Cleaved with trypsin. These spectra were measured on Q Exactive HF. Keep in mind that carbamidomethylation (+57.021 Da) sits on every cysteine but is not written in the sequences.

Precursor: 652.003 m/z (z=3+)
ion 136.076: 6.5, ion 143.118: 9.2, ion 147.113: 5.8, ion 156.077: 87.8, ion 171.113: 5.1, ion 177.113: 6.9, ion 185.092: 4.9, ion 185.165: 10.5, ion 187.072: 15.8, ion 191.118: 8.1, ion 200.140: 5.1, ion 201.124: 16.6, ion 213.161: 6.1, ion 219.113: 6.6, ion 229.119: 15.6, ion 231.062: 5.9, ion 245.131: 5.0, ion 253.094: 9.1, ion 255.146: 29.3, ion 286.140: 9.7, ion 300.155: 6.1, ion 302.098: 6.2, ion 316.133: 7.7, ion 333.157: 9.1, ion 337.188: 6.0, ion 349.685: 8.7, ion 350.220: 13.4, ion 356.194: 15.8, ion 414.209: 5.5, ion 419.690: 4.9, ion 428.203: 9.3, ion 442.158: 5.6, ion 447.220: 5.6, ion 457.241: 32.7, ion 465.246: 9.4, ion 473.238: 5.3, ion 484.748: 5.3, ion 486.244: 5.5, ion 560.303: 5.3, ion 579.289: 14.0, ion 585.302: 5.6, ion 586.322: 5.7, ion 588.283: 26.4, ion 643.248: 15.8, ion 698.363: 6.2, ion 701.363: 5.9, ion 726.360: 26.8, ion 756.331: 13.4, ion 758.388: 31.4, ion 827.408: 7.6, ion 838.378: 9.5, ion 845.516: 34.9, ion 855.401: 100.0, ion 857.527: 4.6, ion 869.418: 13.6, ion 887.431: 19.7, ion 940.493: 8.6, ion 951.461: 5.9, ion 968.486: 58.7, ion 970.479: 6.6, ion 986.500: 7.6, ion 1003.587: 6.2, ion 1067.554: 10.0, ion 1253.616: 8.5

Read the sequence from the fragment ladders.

A neutral mass of 1952.987 Da follows from the precursor at m/z 652.003 with charge 3+.

In the y series, reading runs from the C-terminus and begins at water plus a proton (19.018):
y1 156.077: +137.059 = H
y2 255.146: +99.069 = V
y3 356.194: +101.048 = T
y4 457.241: +101.047 = T
y5 588.283: +131.042 = M
y6 701.363: +113.080 = L/I
y7 758.388: +57.025 = G
y8 887.431: +129.043 = E
y9 986.500: +99.069 = V
Whole peptide (MH+) minus the last y ion: 967.49 = a gap that this step does not resolve

Reading from the N-terminal end, the b series starts at a proton (1.007):
b2 213.161: +212.154 = a gap, perhaps L/I + V
b3 350.220: +137.059 = H
b4 465.246: +115.026 = D
b5 579.289: +114.043 = N
b6 726.360: +147.071 = F
b7 855.401: +129.041 = E
b8 968.486: +113.085 = L/I
b9 1067.554: +99.068 = V
b? 1253.616: +186.062 = a gap, perhaps W, or A + D, or E + G

What the steps support is (212.154 Da)HDNFELVEGLMTTVH; they leave the rest open. Read L as L or I.

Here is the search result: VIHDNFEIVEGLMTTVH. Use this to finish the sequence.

The gap of 212.154 is VI, calculated 212.152.
Peptide mass: 1952.967 Da (calculated).

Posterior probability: 0.99
Fragment annotation:
143.118 GL-CO internal
156.077 y1
171.113 GL internal
185.165 a2
187.072 EG internal
201.124 TV internal
213.161 b2
229.119 VE internal
245.131 LM internal
253.094 HD internal
255.146 y2
286.140 VEG internal
300.155 EGL internal
350.220 b3
356.194 y3
419.690 b7-NH3²⁺
428.203 b7²⁺
457.241 y4
465.246 b4
484.748 b8²⁺
579.289 b5
588.283 y5
698.363 a6
701.363 y6
726.360 b6
758.388 y7
827.408 a7
838.378 b7-NH3
855.401 b7
869.418 y8-H2O
887.431 y8
940.493 a8
951.461 b8-NH3
968.486 b8
986.500 y9
1067.554 b9
1253.616 b11